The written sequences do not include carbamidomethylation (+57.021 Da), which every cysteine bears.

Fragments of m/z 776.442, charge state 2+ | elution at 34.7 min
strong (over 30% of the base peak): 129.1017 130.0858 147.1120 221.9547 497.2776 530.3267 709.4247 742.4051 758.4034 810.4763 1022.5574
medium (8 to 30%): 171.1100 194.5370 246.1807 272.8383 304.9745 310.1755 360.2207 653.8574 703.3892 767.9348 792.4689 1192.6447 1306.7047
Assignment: RKPDIVTPN[+0.9840]GLNVK 99%
Modifications: deamidation on N9 | Elemental formula: C68H118N20O21 | Intensity explained: 83% | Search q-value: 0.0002 | Source protein: Glycogen [starch] synthase, muscle (Gys1, Q9Z1E4) | Protein positions: 272-285 | Observed mass: 1550.869 Da
Peak identities:
m/z 147.1120: y1
m/z 246.1807: y2
m/z 360.2207: y3
m/z 530.3267: y5
m/z 742.4051: y7
m/z 497.2776: b4
m/z 709.4247: b6
m/z 810.4763: b7
m/z 1022.5574: b9
m/z 1192.6447: b11
m/z 1306.7047: b12
m/z 653.8574: b12++
m/z 703.3892: b13++
m/z 129.1017: y1-H2O
m/z 130.0858: y1-NH3
m/z 792.4689: b7-H2O
m/z 767.9348: prec-NH3++
m/z 171.1100: int. GL

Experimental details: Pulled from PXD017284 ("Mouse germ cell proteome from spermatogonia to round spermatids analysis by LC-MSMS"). Sample species: Mus musculus. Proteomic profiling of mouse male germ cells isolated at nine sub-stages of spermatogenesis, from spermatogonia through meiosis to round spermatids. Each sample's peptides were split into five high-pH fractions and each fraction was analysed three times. Conditions of this sample: material: male germ cells; fraction: fraction 3. Proteolysis: trypsin. Fragmentation was carried out by HCD, with Q Exactive HF as the instrument.